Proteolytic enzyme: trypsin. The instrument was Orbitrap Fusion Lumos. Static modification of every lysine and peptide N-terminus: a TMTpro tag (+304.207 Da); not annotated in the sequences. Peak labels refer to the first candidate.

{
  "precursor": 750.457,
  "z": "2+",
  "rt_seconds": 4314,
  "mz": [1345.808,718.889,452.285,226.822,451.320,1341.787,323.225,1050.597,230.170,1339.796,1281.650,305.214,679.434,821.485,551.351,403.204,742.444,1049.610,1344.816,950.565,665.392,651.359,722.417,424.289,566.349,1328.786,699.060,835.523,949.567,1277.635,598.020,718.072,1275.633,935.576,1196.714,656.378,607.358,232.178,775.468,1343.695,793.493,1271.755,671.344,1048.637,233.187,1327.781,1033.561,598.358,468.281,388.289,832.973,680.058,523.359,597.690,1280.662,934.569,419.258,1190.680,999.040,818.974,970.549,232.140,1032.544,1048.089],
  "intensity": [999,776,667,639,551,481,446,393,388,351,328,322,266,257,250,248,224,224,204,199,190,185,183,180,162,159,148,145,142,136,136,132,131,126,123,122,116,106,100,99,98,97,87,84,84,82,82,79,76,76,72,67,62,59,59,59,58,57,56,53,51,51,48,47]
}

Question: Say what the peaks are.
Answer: y1 at 451.320, y2 at 566.349, y3 at 679.434, y5 at 835.523, y6 at 949.567, y7 at 1048.637, b1 at 452.285, b2 at 551.351, b3 at 665.392, b4 at 722.417, b5 at 821.485, b6 at 934.569, a1 at 424.289, a2 at 523.359, a5 at 793.493, tag ion at 305.214

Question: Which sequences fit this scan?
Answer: FVNGVLDK
Conf.: 99%
Alternatives: nothing close

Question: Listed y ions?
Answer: y1, y2, y3, y5, y6 and y7.

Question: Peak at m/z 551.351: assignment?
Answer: You are looking at b2 at m/z 551.351, which corresponds to the first 2 residues (FV), charge 1+.